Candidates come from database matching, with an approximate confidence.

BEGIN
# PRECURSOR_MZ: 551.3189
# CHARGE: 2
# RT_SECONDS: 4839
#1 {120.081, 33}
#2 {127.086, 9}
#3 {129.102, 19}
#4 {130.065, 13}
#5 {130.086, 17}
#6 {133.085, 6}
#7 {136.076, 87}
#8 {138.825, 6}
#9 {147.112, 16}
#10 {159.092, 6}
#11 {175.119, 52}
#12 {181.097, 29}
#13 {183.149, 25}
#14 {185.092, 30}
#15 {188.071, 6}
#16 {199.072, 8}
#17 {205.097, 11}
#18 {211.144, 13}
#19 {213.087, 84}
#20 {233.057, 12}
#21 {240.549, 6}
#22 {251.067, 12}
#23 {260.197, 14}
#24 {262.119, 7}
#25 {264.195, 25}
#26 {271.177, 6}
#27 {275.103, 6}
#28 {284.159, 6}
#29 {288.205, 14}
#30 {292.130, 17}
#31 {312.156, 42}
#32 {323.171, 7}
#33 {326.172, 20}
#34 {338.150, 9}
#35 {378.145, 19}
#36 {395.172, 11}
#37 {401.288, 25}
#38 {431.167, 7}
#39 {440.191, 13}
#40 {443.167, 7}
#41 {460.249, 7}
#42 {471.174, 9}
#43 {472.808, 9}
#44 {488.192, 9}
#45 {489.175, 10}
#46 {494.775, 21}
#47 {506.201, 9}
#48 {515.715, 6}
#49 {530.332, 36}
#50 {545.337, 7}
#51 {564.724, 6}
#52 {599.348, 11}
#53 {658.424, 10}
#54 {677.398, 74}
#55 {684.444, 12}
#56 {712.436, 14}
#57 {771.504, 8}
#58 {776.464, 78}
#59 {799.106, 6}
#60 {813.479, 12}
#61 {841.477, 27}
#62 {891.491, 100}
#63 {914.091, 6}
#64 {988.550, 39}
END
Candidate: LPDVFEIIR 99%
Modified residues: none
Chemical formula: C52H84N12O14
Error: +0.2 ppm
Share of listed intensity explained: 54%
Backbone bonds with an ion: 8 of 8
Species: Salpingoeca rosetta
Observed mass: 1100.623 Da
Labelled peaks: {"imm. F": 120.081, "y1": 175.119, "a2": 183.149, "PD-CO internal": 185.092, "b2": 211.144, "PD internal": 213.087, "y2-NH3": 271.177, "y2": 288.205, "PDV internal": 312.156, "b3": 326.172, "y3": 401.288, "y8 2+": 494.775, "y4": 530.332, "y5": 677.398, "y6": 776.464, "y7": 891.491, "y8": 988.550}

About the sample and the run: Protease used: trypsin.